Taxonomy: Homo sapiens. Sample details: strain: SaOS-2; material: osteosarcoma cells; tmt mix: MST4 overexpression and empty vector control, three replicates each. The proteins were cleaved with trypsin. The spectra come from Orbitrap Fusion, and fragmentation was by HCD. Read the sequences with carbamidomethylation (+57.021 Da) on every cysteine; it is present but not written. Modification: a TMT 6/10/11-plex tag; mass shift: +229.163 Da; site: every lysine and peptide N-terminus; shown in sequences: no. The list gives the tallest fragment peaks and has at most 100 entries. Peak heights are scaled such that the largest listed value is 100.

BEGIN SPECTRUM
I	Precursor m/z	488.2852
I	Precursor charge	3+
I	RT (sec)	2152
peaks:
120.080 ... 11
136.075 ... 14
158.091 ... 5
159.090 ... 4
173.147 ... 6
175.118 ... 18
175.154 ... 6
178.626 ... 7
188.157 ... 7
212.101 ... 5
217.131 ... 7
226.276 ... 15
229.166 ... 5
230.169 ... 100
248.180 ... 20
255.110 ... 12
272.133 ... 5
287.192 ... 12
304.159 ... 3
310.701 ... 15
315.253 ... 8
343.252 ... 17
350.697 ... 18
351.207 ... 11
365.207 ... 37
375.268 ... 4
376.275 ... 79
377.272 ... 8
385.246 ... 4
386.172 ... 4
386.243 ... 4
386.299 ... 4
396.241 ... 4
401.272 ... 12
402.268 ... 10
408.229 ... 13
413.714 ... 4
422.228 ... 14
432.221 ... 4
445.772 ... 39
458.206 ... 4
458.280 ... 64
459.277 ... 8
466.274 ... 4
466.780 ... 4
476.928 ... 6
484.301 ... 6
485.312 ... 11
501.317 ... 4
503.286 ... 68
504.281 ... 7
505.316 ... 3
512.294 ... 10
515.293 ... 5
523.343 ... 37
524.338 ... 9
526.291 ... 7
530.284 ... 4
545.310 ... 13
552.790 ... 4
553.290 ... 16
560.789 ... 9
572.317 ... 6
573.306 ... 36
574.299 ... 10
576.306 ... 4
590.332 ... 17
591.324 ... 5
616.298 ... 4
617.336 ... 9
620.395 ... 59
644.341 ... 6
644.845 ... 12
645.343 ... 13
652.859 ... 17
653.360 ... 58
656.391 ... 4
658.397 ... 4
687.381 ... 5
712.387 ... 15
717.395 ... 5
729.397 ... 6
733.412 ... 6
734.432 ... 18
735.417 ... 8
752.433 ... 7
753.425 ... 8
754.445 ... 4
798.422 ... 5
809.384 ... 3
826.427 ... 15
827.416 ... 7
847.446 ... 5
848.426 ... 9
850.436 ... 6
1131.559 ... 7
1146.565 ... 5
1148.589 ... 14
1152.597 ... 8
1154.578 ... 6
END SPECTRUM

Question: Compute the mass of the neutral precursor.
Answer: It comes to 1461.834 Da, via (m/z − 1.00728) × 3.

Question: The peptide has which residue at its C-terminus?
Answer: It is lysine (K).

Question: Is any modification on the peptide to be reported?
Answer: No, nothing to report.

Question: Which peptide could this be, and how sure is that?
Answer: LDDRNPFK - confident, 99%

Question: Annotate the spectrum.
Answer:
y1	376.28
y2	523.34
y3	620.40
y3++	310.70
y4	734.43
y5++	445.77
y6++	503.29
b1	343.25
b2	458.28
b3	573.31
b4++	365.21
b5++	422.23
b4-NH3	712.39
b5-NH3	826.43
b5-NH3++	413.71
a3	545.31
internal NP	212.10
internal DR	272.13
Imm-F	120.08
whole tag	230.17

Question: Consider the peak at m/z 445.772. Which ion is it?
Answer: m/z 445.772 is due to y5++, that is, the last 5 residues (RNPFK), charge 2+.

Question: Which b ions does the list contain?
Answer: b1, b2, b3, b4 and b5.

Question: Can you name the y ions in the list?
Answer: y1, y2, y3, y4, y5 and y6.